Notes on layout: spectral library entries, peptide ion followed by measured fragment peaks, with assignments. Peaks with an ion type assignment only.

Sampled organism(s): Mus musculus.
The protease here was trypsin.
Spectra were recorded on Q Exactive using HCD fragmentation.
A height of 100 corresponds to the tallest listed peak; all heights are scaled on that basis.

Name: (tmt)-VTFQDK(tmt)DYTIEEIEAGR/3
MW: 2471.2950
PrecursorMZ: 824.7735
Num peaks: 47
102.056 3 E immonium
112.087 5 R-NH3 immonium
120.081 5 F immonium
136.076 3 Y immonium
158.093 18 y(1)-NH3+
175.119 20 y(1)+
215.114 7 y(2)-NH3+
215.139 4 int(TI)
230.170 100 tag ion
232.141 5 y(2)+
243.134 5 int(IE)
259.093 4 int(EE)
286.151 5 y(3)-NH3+
301.244 28 a(1)+
303.178 40 y(3)+
329.239 32 b(1)+
430.287 15 b(2)+
432.221 5 y(4)+
473.293 7 int(DK(tmt))
545.305 17 y(5)+
549.360 4 a(3)+
577.356 7 b(3)+
589.355 4 b(6)++
646.867 34 b(7)++
674.346 10 y(6)+
705.413 8 b(4)+
728.398 6 b(8)++
728.900 7 b(8)++ iso1
769.917 6 b(9)-H2O++
770.417 7 b(9)-NH3++
778.922 10 b(9)++
803.387 7 y(7)+
819.103 3 p-NH3+++
820.441 26 b(5)+
826.939 18 y(12)++
827.440 23 y(12)++ iso1
835.464 4 b(10)++
899.986 10 b(11)++
900.487 13 b(11)++ iso1
916.474 6 y(8)+
964.504 14 b(12)++
1017.521 6 y(9)+
1072.543 4 y(16)++
1073.041 7 y(16)++ iso1
1180.585 17 y(10)+
1295.619 3 y(11)+
1296.616 4 y(11)+ iso1
Chance of being right: 0.99

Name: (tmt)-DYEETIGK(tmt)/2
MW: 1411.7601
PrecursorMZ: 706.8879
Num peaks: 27
102.055 4 E immonium
136.076 8 Y immonium
230.170 100 tag ion
293.113 5 int(YE)
345.197 77 b(1)+
376.276 32 y(1)+
433.297 78 y(2)+
480.266 16 a(2)+
508.260 19 b(2)+
546.381 19 y(3)+
609.307 13 a(3)+
637.303 33 b(3)+
647.429 23 y(4)+
697.884 5 p-H2O++
698.386 8 p-H2O++ iso1
738.351 11 a(4)+
758.460 3 y(5)-H2O+
766.345 28 b(4)+
776.472 12 y(5)+
849.382 15 b(5)-H2O+
867.393 32 b(5)+
905.515 8 y(6)+
952.486 4 a(6)+
962.468 10 b(6)-H2O+
980.477 8 b(6)+
1037.496 6 b(7)+
1068.577 12 y(7)+
Chance of being right: 0.99

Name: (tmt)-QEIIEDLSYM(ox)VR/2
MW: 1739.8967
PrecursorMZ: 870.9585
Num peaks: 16
102.055 4 E immonium
136.076 18 Y immonium
158.092 5 y(1)-NH3+
175.119 48 y(1)+
230.170 100 tag ion
330.234 8 a(1)+
358.229 11 b(1)+
459.277 7 a(2)+
487.271 28 b(2)+
600.356 14 b(3)+
713.441 6 b(4)+
720.403 19 y(6)-CH4SO+
838.956 18 p-CH4SO++
839.459 27 p-CH4SO++ iso1
842.483 6 b(5)+
957.512 13 b(6)+
Chance of being right: 0.99